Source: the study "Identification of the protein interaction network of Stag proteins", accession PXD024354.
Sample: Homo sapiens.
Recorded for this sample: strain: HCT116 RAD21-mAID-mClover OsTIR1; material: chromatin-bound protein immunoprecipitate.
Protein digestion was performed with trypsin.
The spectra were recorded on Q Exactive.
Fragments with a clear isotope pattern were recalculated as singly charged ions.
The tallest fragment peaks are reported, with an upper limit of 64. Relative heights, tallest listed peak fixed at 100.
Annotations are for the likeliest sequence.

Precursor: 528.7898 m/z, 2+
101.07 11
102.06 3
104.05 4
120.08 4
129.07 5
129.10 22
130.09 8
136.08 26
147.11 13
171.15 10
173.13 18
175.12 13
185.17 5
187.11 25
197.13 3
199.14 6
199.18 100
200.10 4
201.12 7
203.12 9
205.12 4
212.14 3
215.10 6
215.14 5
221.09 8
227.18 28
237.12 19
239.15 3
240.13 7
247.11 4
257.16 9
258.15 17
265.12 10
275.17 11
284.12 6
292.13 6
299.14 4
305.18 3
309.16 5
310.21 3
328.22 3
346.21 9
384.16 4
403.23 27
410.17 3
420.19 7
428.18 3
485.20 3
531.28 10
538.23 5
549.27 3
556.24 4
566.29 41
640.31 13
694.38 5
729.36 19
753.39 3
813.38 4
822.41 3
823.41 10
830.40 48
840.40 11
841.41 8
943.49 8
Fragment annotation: 199.18 -> a2 | 830.40 -> y7 | 566.29 -> y5 | 227.18 -> b2 | 403.23 -> y4 | 136.08 -> imm(Y) | 129.10 -> y1-H2O | 237.12 -> int TY-CO | 729.36 -> y6 | 258.15 -> y2-NH3 | 147.11 -> y1 | 275.17 -> y2 | 101.07 -> imm(Q) | 265.12 -> int TY | 346.21 -> y3 | 257.16 -> y2-H2O | 130.09 -> y1-NH3 | 943.49 -> y8 | 221.09 -> int YG | 420.19 -> int YGAQ | 292.13 -> int YGA | 215.14 -> int LT | 129.07 -> int GA | 247.11 -> int TY-H2O | 200.10 -> int AQ | 813.38 -> y7-NH3 | 384.16 -> int YYG | 410.17 -> int TYY-H2O | 549.27 -> y5-NH3 | 310.21 -> b3-H2O | 485.20 -> int TYYG | 197.13 -> int LT-H2O | 328.22 -> b3 | 428.18 -> int TYY
Possible sequences:
1) ILTYYGAQK (confident, 99%)
Theoretical neutral mass: 1055.5651 Da | Intensity explained: 70% | Bonds covered: 8 of 8 | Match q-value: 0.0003 | Protein's organism: Homo sapiens | Order not fixed by the main ion series: none